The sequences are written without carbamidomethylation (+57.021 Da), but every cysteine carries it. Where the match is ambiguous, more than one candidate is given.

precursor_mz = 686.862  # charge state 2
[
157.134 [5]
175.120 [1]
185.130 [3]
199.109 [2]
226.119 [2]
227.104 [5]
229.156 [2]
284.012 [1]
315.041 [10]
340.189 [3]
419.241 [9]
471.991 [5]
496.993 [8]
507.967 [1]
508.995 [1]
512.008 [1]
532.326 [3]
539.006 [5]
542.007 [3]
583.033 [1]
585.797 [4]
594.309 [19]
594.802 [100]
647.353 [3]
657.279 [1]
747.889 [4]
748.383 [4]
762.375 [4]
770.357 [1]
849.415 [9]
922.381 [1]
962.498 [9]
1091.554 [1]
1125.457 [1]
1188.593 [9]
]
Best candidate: ALPQ(+0.98)LSDDIPFR (confidence 99%)
Chemical formula: C62H97N15O20
Matched intensity: 70%
Backbone bonds with an ion: 8 of 11
Source protein: Endoplasmic reticulum lectin 1 (ERLEC1, Q96DZ1)
Measured neutral mass: 1371.709 Da
Order not fixed by the main ion series: A1-L2, P3-Q4, P10-F11
Annotated peaks: y1 = 175.120, y3 = 419.241, y4 = 532.326, y5 = 647.353, y6 = 762.375, y7 = 849.415, y8 = 962.498, y10 = 1188.593, y10++ = 594.802, b2 = 185.130, y10-H2O++ = 585.797, a2 = 157.134, int. PQ(+0.98)-CO = 199.109, int. PQ(+0.98) = 227.104, int. LPQ(+0.98) = 340.189, int. PQ(+0.98)LSDD = 657.279

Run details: The sample is from Homo sapiens. Enzyme used for proteolysis: trypsin. Fragmentation mode: HCD.